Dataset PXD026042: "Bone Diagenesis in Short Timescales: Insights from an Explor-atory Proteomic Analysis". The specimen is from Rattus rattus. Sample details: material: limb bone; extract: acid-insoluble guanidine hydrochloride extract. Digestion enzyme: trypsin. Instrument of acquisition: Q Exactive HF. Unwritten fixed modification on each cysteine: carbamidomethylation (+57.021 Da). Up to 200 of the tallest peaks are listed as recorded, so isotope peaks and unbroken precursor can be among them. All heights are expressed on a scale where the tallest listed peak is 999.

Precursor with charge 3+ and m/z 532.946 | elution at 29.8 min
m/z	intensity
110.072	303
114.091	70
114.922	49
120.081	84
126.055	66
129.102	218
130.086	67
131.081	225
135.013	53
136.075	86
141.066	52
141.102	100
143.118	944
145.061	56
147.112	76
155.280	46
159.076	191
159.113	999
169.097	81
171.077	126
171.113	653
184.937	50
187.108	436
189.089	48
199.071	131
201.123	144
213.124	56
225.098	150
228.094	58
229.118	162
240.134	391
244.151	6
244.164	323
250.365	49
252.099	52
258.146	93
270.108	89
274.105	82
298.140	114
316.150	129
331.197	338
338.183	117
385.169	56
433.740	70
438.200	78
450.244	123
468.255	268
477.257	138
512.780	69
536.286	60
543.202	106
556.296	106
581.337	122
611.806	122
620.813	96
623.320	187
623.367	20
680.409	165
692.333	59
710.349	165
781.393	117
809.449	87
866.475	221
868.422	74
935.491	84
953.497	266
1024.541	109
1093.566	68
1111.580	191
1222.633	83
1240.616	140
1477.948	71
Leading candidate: VASVESASGEVLHSPK, probability 99%
Explained intensity: 79% | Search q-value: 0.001 | Peptide ends: one end was not made by the enzyme | Residues the ladder does not order: V1-A2
Fragment ions: SV-CO internal (159.11), a2 (143.12), b2 (171.11), SV internal (187.11), b3-H2O (240.13), y3 (331.20), y2 (244.16), Imm-H (110.07), y4 (468.26), y9 (953.50), AS-CO internal (131.08), y8 (866.48), y1-H2O (129.10), y11 (1111.58), AS internal (159.08), y6 (680.41), VE internal (229.12), HS internal (225.10), VE-CO internal (201.12), y12 (1240.62), y9^2+ (477.26), SVE internal (316.15), y4-H2O (450.24), y5 (581.34), y12-H2O^2+ (611.81), LHS internal (338.18), SVE-H2O internal (298.14), y10 (1024.54), y11^2+ (556.30), y12^2+ (620.81), b3 (258.15), y7 (809.45), y9-H2O (935.49), SGE internal (274.11), SV-H2O internal (169.10), y1 (147.11), y8^2+ (433.74), y10^2+ (512.78), y11-H2O (1093.57), y1-NH3 (130.09), SG internal (145.06), AS-H2O internal (141.07)